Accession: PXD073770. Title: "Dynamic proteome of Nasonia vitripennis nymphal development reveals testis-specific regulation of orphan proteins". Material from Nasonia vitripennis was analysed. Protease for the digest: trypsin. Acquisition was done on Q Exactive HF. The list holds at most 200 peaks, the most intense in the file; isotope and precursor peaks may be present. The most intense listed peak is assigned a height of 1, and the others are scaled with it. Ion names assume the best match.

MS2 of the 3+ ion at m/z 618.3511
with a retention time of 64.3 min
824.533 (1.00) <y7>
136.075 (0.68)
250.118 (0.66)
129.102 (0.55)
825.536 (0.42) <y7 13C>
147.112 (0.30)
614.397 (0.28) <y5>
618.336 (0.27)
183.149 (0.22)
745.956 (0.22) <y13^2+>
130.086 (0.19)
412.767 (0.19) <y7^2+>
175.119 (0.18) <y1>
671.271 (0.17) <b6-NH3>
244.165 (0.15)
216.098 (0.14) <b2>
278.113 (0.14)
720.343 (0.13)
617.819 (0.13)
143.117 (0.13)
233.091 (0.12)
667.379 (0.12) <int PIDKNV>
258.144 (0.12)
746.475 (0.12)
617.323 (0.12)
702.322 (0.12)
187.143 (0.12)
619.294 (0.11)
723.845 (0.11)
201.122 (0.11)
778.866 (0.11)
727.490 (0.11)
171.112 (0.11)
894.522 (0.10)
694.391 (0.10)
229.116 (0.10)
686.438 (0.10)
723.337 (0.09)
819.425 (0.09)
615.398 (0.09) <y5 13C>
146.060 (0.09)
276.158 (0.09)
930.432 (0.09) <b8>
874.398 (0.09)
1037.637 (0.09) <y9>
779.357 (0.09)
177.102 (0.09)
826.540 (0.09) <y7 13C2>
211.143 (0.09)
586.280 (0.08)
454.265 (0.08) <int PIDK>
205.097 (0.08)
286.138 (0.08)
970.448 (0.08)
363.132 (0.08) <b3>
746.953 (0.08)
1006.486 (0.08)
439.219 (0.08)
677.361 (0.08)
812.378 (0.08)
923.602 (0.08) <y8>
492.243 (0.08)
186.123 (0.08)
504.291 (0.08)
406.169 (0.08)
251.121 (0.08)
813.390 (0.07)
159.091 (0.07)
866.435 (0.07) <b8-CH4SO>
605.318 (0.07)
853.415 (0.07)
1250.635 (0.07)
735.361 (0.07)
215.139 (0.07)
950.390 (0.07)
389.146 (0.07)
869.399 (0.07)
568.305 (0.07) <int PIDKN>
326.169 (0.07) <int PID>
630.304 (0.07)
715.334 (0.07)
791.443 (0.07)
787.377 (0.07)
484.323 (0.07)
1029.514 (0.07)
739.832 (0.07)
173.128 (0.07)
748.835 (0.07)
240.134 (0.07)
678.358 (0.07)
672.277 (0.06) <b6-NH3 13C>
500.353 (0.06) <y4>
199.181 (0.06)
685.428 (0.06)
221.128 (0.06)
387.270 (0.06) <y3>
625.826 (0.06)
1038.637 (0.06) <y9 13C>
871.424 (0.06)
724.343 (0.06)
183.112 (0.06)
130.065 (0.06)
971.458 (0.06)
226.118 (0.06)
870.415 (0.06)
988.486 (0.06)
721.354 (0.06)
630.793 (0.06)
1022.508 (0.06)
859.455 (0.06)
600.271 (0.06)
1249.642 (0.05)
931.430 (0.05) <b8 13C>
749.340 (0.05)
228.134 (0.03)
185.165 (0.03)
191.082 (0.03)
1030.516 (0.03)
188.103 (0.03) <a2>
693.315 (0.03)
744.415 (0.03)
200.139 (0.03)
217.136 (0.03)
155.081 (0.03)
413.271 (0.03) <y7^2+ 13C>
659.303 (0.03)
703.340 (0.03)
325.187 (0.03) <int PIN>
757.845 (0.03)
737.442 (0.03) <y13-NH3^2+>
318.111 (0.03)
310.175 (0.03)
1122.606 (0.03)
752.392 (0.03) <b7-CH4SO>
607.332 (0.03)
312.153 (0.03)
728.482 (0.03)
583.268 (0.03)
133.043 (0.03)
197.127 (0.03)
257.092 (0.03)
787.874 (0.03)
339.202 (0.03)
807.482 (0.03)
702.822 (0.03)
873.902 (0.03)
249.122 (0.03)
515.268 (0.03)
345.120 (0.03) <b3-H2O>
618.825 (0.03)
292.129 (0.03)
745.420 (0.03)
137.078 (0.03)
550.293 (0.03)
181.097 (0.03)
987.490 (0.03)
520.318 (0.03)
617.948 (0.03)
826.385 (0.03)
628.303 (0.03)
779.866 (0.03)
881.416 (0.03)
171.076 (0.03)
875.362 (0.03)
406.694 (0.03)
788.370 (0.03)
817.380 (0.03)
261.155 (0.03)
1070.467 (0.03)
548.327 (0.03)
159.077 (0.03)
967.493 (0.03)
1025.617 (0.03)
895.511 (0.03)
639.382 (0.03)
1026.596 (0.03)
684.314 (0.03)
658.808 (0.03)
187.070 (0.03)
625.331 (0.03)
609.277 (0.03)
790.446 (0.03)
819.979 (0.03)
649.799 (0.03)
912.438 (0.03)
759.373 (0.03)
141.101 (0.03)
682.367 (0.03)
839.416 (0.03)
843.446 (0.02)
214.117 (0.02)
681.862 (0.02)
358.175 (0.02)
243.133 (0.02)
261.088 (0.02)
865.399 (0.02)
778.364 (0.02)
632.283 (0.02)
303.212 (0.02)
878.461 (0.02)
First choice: NTM(+15.99)PIDKNVPINLVLR
Posterior probability: 99%
Other possibilities: none
PTMs: oxidation on M3
Calculated monoisotopic mass: 1852.0241 Da
Precursor mass error: +4.0 ppm
Bond coverage: 9 of 15
Measured neutral mass: 1852.031 Da